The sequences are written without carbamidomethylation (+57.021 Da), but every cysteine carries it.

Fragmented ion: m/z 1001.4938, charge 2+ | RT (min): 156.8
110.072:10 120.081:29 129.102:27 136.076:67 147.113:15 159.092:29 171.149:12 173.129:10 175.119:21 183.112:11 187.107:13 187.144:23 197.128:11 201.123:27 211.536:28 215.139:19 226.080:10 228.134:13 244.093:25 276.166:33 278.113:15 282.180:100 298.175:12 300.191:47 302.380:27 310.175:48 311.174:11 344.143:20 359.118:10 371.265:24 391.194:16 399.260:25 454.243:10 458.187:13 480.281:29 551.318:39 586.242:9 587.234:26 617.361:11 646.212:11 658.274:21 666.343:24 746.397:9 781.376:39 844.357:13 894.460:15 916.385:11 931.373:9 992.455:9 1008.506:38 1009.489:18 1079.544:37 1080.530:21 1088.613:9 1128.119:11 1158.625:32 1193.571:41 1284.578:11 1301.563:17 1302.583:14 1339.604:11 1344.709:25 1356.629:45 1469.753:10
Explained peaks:
y1 175.12
y2 276.17
y3 391.19
y5 617.36
y6 746.40
y10 1158.63
y11 1344.71
b3 344.14
b4 458.19
b5 587.23
b6 658.27
b7 844.36
imm(W) 159.09
Interpretation: (fo)-DSLNEAWADLLELLDTR [0.70]; or DS(fo)LNEAWADLLELLDTR [0.20]; or something else [0.10]
The doubt is over which residue is modified.
Neutral mass: 2000.973 Da

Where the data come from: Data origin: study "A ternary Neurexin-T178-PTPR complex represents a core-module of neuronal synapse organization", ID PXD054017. The study covers Mus musculus and Rattus norvegicus. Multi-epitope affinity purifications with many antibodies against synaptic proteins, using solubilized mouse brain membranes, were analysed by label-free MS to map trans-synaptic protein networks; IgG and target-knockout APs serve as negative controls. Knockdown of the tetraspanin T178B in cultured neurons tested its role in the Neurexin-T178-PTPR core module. Experimental condition: material: brain membrane fraction; treatment: none (input membranes); method: Q Exactive HF-X, HCD top25. The proteins had been digested by trypsin. Fragmented using HCD.